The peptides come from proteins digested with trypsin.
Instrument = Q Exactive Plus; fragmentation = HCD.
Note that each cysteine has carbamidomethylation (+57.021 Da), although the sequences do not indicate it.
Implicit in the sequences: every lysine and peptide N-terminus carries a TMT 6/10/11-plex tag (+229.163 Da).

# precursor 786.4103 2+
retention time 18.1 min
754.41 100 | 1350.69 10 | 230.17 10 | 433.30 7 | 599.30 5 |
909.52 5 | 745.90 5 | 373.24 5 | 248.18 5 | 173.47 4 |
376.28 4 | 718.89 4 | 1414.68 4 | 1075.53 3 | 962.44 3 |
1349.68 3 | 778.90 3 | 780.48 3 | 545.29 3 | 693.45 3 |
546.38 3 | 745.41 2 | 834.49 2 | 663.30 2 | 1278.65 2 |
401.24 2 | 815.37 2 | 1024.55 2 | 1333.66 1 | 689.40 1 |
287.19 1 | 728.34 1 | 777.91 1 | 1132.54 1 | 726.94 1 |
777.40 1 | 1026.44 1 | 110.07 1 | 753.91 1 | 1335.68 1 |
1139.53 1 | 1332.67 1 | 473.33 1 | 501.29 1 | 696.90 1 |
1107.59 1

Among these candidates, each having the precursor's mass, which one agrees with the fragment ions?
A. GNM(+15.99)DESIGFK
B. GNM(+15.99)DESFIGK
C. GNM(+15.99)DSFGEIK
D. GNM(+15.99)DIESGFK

Candidate B.

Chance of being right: 99%
What each peak is: y(1) +K (376.28); y(2) +G (433.30); y(3) +I (546.38); y(4) +F (693.45); y(5) +S (780.48); y(6) +E (909.52); y(7) +D (1024.55); b(1) +G (287.19); b(2) +N (401.24); b(4) +M(+15.99)D (663.30); b(7) +ESF (1026.44); b(8) +I (1139.53); y(8)-CH4SO (1107.59); b(4)-CH4SO (599.30); b(5)-CH4SO (728.34); b(6)-CH4SO (815.37); b(7)-CH4SO (962.44); b(8)-CH4SO (1075.53); b(9)-CH4SO (1132.54); a(2) (373.24); parent-CH4SO(2+) (754.41); parent-H2O(2+) (777.40); tag ion (230.17); parent-H2O(2+) M+1 (777.91)